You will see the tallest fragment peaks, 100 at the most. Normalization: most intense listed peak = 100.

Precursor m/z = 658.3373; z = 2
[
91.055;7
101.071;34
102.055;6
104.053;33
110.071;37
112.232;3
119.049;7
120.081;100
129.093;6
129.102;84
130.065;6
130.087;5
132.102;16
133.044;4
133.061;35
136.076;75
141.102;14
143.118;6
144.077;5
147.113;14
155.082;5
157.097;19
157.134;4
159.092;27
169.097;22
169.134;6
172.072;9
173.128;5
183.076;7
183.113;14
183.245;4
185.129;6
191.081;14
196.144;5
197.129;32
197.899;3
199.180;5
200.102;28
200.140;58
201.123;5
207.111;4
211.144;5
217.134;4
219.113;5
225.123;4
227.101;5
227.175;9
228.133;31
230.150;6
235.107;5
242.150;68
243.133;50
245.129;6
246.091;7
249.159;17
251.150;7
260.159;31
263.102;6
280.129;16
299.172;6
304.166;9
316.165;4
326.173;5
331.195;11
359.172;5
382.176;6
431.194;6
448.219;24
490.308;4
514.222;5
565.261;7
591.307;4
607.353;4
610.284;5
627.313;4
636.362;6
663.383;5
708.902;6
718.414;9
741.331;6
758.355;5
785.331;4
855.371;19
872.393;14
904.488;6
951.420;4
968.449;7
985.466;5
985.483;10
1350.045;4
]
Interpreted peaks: {"imm. Q": 101.071, "imm. M": 104.053, "y1": 132.102, "a2": 200.140, "b2": 228.133, "y2-18": 242.150, "y2-17": 243.133, "y2": 260.159, "int. NLA": 299.172, "y3": 331.195, "int. LMN": 359.172, "b4-17": 382.176, "b5": 514.222, "b6-17": 610.284, "b6": 627.313, "b7-17": 741.331, "b7": 758.355, "b8-17": 855.371, "b8": 872.393, "b9-17": 968.449, "b9": 985.483}
Possible identities:
#1 NLGNDLMNLAQL, probability 99%
Theoretical neutral mass: 1314.6602 Da | Matched intensity: 33% | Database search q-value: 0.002 | Protein: Catenin alpha (NEMVEDRAFT_v1g82641, A7RIF5) | Residues whose order the peaks leave open: N1-L2, G3-D5

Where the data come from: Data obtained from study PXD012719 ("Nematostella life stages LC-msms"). Sample species: Nematostella vectensis. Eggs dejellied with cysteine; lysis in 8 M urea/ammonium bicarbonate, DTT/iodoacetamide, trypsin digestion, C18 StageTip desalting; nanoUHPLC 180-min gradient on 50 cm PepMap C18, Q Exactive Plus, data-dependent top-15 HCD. Digestion of the proteins employed trypsin. Where isotope peaks gave a fragment's charge, it was converted to its singly charged m/z.